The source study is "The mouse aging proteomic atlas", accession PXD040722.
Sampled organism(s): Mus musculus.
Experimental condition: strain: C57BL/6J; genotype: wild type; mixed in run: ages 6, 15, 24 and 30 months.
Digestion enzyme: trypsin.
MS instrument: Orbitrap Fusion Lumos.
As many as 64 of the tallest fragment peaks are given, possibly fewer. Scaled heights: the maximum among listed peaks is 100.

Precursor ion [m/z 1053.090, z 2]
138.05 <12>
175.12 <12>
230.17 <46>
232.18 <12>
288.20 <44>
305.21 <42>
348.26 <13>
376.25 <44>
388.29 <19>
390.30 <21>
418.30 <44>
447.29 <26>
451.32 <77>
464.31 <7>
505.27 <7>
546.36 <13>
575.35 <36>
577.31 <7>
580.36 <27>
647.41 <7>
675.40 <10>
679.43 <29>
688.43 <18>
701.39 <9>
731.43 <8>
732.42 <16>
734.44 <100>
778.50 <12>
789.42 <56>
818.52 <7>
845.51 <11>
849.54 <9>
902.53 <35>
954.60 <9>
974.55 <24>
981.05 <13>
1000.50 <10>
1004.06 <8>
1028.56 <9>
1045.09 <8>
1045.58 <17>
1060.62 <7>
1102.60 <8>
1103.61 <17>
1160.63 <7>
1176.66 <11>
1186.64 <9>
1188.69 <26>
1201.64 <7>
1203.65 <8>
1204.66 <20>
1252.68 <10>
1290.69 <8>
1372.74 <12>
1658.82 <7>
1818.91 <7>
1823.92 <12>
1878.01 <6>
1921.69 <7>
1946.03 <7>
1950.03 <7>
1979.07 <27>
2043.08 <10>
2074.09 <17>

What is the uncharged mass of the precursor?
M = (m/z − 1.00728) × 2 = 2104.165 Da.

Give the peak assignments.
451.32 (y1), 580.36 (y2), 734.44 (y4), 902.53 (y6), 418.30 (b1), 546.36 (b2), 675.40 (b3), 732.42 (b4), 845.51 (b5), 974.55 (b6), 1045.58 (b7), 1102.60 (b8), 1203.65 (b9), 1028.56 (b7-NH3), 390.30 (a1), 647.41 (a3), 305.21 (whole tag)

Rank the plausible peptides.
(tmtpro)-LQEGLEAGTPAPGEK(tmtpro), probability 99%

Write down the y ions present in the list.
y1, y2, y4 and y6.

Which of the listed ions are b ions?
b1, b2, b3, b4, b5, b6, b7, b8 and b9.